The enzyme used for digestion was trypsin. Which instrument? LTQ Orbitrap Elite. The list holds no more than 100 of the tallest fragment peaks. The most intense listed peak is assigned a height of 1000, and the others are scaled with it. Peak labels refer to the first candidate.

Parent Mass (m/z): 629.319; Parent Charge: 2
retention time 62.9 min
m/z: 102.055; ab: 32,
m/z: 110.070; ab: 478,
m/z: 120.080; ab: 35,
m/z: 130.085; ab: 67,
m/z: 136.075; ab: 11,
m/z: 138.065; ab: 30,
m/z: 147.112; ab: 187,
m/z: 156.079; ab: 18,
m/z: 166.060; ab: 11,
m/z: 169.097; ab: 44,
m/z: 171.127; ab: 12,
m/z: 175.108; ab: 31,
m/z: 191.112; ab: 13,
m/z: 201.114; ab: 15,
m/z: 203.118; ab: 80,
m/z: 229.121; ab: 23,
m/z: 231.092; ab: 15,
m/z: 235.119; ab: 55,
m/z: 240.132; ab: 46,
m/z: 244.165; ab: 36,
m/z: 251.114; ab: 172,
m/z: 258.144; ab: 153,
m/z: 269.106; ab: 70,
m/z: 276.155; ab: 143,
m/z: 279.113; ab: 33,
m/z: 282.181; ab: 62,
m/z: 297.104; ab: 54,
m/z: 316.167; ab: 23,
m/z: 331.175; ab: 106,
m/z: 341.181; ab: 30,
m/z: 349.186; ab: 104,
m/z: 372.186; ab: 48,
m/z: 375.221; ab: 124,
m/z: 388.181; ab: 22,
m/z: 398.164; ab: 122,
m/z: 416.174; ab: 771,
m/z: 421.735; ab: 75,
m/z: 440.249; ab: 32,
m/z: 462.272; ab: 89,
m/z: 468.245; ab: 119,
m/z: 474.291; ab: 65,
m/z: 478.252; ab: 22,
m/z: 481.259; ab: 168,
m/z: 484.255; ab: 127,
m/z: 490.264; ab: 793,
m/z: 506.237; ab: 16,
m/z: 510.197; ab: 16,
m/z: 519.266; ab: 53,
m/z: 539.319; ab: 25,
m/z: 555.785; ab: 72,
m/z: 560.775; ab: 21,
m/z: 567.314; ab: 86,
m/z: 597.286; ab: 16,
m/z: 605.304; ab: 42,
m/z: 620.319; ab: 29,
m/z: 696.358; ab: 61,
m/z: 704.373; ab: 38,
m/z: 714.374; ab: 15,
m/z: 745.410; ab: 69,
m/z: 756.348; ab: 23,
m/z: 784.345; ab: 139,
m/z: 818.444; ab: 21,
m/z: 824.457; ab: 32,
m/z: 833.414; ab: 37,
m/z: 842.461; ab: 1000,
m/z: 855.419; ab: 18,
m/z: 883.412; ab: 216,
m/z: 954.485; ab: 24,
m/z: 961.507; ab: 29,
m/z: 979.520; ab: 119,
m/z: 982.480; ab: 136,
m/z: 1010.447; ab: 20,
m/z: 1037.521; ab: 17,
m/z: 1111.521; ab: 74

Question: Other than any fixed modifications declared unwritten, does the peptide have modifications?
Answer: Yes. Modification list: deamidation on Q10.

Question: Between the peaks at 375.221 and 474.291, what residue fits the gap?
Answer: The gap amounts to 99.070; the matching residue is valine (V) at residue mass 99.068.

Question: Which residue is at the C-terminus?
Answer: Lysine, symbol K.

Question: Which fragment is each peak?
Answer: 147.112: y_1 +K, 276.155: y_2 +Q(deam), 375.221: y_3 +V, 474.291: y_4 +V, 745.410: y_7 +DGV, 842.461: y_8 +P, 421.735: y_8^2, 979.520: y_9 +H, 490.264: y_9^2, 555.785: y_10^2 +M, 279.113: b_2 +FM, 416.174: b_3 +H, 784.345: b_7, 883.412: b_8 +V, 982.480: b_9 +V, 1111.521: b_10 +Q(deam), 130.085: y_1-17, 258.144: y_2-18, 824.457: y_8-18, 961.507: y_9-18, 481.259: y_9-18^2, 398.164: b_3-18, 388.181: a_3, 756.348: a_7, 855.419: a_8, 954.485: a_9, 620.319: p-18^2, 235.119: internal HP, 269.106: internal MH, 468.245: internal PDGVV, 567.314: internal PDGVVV, 110.070: H immonium, 120.080: F immonium

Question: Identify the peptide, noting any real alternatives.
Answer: FMHPDGVVVQ(deam)K (secure, 99%)

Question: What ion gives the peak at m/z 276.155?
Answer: That's y_2 at m/z 276.155, in other words the last 2 residues (QK), charge 1+.

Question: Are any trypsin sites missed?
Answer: No missed sites.

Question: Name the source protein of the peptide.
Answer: SnoaL-like domain-containing protein (HPBE_LOCUS351, A0A183F2I9), residues 43 to 53.

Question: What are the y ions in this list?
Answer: y1, y2, y3, y4, y7, y8, y9 and y10.